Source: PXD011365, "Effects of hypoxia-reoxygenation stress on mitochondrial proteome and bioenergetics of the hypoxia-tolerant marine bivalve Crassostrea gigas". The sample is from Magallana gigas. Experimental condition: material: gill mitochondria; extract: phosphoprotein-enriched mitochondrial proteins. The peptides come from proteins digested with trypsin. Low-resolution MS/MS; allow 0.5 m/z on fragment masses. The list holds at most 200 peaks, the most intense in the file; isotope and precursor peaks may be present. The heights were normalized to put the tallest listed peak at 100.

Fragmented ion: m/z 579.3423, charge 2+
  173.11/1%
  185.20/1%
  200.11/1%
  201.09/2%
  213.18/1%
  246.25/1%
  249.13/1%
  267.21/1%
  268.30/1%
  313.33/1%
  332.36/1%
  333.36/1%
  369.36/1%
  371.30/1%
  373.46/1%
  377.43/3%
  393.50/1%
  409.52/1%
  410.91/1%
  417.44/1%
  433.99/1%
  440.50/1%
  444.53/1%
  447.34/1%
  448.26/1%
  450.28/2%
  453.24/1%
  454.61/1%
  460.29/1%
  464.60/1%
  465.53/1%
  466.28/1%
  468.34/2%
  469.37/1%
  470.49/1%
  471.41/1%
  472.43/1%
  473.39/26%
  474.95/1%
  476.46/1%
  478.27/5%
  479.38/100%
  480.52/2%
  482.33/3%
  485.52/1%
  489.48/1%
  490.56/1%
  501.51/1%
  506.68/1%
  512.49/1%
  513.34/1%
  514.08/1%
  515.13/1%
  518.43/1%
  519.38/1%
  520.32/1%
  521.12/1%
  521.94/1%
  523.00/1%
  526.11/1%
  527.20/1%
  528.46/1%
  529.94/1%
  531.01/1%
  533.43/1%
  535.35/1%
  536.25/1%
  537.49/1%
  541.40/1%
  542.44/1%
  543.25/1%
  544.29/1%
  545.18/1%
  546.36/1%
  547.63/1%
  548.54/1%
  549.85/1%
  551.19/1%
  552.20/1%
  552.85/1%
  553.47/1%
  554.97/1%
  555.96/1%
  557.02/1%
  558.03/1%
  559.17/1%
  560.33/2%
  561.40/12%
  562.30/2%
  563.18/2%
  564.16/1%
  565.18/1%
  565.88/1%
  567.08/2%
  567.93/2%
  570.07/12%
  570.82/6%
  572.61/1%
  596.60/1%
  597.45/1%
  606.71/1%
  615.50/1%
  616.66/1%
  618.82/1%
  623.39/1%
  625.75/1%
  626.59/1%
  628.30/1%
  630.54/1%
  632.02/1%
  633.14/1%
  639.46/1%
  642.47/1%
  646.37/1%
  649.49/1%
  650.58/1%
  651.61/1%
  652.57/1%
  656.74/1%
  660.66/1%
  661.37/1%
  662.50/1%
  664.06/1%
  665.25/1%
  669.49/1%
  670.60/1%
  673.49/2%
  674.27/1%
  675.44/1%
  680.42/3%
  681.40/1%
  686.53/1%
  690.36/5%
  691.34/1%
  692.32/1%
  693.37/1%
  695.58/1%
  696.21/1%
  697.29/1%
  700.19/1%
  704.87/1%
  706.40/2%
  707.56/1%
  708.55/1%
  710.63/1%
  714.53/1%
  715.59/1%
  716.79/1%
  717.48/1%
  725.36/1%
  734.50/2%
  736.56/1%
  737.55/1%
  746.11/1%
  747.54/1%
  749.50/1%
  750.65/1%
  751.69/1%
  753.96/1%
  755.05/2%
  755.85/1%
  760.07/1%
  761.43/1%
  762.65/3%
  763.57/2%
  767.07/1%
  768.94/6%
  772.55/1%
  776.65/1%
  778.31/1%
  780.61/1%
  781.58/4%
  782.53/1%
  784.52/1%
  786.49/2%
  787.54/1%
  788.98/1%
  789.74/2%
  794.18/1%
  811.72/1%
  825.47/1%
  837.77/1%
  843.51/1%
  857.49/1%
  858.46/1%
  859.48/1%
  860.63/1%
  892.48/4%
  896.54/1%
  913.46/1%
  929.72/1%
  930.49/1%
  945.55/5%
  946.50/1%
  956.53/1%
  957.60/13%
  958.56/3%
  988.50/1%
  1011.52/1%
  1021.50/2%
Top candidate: SLPAVLVTTEK (99%)
PTMs: none
Formula: C52H92N12O17
Calculated mass: 1156.6703 Da
Error: -0.3 ppm
Intensity explained: 44%
Cleavages seen: 4 of 10
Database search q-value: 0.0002
From protein: Kyphoscoliosis peptidase (CGI_10015149, K1Q9Z3)
Position in protein: 623-633
Taxon: Magallana gigas
Observed mass: 1156.670 Da
Order taken from the database: S1-L2, P3-V5, L6-V7, T9-K11
Marked peaks:
| m/z | ion |
|---|---|
| 479.38 | y9 2+ |
| 957.60 | y9 |
| 570.07 | precursor-H2O 2+ |
| 690.36 | y6 |
| 478.27 | y4 |
| 781.58 | b8 |
| 958.56 | y9 isotope |
| 377.43 | y3 |
| 680.42 | b7 |
| 468.34 | b5 |
| 691.34 | y6 isotope |
| 782.53 | b8 isotope |
| 681.40 | b7 isotope |
| 469.37 | b5 isotope |